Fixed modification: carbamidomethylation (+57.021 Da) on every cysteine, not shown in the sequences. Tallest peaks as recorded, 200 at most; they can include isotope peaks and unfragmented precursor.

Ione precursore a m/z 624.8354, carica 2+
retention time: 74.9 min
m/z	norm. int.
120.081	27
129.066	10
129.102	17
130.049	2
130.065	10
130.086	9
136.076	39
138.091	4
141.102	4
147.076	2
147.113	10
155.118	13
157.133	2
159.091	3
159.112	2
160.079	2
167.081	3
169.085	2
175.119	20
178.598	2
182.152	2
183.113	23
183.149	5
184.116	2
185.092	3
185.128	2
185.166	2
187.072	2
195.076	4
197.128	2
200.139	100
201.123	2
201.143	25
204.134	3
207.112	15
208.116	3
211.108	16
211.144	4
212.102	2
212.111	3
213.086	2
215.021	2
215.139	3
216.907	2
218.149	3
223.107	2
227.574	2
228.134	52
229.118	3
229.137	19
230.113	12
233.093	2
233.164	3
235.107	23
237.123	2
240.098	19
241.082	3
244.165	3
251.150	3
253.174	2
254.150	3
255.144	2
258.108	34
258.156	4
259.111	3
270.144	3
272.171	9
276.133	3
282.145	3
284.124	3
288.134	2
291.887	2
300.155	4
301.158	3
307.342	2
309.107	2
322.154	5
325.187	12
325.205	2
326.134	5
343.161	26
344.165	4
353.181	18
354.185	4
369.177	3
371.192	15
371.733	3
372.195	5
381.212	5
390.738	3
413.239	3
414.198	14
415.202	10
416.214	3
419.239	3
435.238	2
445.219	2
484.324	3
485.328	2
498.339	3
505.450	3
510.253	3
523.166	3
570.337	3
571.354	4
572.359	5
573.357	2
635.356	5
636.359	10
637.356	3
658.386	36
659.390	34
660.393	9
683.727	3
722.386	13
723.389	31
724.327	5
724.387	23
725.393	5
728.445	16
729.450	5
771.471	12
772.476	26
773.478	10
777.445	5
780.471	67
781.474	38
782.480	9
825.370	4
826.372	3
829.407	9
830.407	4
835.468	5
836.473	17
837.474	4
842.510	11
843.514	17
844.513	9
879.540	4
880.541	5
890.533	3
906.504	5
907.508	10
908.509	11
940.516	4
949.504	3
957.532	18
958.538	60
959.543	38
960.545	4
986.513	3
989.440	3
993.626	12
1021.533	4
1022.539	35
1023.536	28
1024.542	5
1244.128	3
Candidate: NLDALSSIIM(ox)R
Estimated confidence: firm
Mods: oxidation on M10 | Formula: C52H93N15O18S | Error: +1.5 ppm | Share of listed intensity explained: 29% | Backbone bonds with an ion: 8 of 10 | Protein's organism: Saccharomyces cerevisiae | Order taken from the database: N1-L2, S7-I8
Interpreted peaks: y1 +R = 175.119; y2 +M(ox) = 322.154; y3 +I = 435.238; y5 +SI = 635.356; y6 +S = 722.386; y7 +L = 835.468; y8 +A = 906.504; y9 +D = 1021.533; b2 +NL = 228.134; b3 +D = 343.161; b4 +A = 414.198; y2-CH4SO = 258.156; y4-CH4SO = 484.324; y5-CH4SO = 571.354; y6-CH4SO = 658.386; y6-NH3²⁺ = 353.181; y7-CH4SO = 771.471; y8-CH4SO = 842.510; y9-CH4SO = 957.532; b2-NH3 = 211.108; b3-NH3 = 326.134; b5-NH3 = 510.253; a2 = 200.139; int. LDA = 300.155; int. LDAL = 413.239; a2+i = 201.143; b2-NH3+i = 212.111; b2+i = 229.137; b3+i = 344.165

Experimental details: Taxonomy: Saccharomyces cerevisiae. Sample details: strain: BY4742 derivative; material: purified oligosaccharyltransferase complex; genotype: OST3 complex only (ost6 deletion, OST3 overexpression, OST4-1D4 tag); extract: tryptic peptides, EndoH deglycosylated. Proteolytic enzyme: trypsin. The instrument was Q Exactive, and the fragmentation method was HCD.